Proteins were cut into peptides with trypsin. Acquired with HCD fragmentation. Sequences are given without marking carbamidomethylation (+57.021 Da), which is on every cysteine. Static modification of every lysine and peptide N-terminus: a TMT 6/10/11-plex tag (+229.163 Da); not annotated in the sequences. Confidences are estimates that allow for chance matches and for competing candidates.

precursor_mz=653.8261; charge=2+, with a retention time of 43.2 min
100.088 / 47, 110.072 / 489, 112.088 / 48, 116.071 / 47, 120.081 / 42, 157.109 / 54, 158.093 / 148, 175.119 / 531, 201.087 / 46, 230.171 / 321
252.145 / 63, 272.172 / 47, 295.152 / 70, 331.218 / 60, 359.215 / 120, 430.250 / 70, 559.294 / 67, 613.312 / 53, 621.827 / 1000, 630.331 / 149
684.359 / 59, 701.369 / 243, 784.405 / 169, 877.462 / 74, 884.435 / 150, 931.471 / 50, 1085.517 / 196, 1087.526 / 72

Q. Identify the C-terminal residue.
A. That is arginine (R).

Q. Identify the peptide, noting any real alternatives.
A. EAEAAM(ox)FHR (0.99)

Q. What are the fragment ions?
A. {"621.827": "precursor-CH4SO^2+", "175.119": "y1", "110.072": "H immonium", "230.171": "whole tag", "701.369": "b5", "784.405": "b6-CH4SO", "884.435": "y8-CH4SO", "630.331": "b4", "158.093": "y1-NH3", "359.215": "b1", "430.250": "b2", "295.152": "y2-NH3", "559.294": "b3", "331.218": "a1", "684.359": "y6-CH4SO", "157.109": "y1-H2O", "931.471": "b7-CH4SO", "112.088": "R-NH3 immonium", "201.087": "AE internal", "120.081": "F immonium"}

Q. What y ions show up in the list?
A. y1.

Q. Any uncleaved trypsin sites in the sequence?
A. No missed sites.

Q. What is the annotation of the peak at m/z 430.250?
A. m/z: 430.250 | Ion: b2 | Description: the first 2 residues (EA), charge 1+